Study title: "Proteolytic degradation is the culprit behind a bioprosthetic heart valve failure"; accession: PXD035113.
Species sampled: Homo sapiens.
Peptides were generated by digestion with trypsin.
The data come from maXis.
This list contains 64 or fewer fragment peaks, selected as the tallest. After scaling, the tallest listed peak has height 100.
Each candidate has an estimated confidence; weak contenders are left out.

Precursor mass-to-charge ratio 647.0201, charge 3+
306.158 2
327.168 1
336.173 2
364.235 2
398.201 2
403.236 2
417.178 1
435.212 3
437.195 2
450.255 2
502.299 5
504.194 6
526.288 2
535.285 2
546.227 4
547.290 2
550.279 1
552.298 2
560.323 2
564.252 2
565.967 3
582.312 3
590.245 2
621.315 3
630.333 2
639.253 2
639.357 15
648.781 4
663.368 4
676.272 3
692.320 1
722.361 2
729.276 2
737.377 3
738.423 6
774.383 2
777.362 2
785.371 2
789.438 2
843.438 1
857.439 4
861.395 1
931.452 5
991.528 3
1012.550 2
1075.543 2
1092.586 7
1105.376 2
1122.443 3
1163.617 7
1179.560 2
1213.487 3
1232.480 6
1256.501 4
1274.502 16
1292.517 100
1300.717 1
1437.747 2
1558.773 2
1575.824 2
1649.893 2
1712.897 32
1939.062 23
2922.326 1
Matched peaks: {"y3 +IDR": 403.236, "y4 +V": 502.299, "y5 +H": 639.357, "y6 +V": 738.423, "y9 +N(-nh3)GV": 991.528, "y10 +T": 1092.586, "y11 +A": 1163.617, "y11^2": 582.312, "y15": 1575.824, "y16 +H": 1712.897, "b3 +IIH": 364.235, "b6 +GNQ": 663.368, "b13": 1300.717, "b14 +H": 1437.747, "b16 +VI": 1649.893, "y10-17": 1075.543, "y12-17^2": 630.333, "y15-17": 1558.773, "precursor": 1939.062}
Rank 1: IIHGNQIATN(-nh3)GVVHVIDR - medium
Observed mass: 1938.038 Da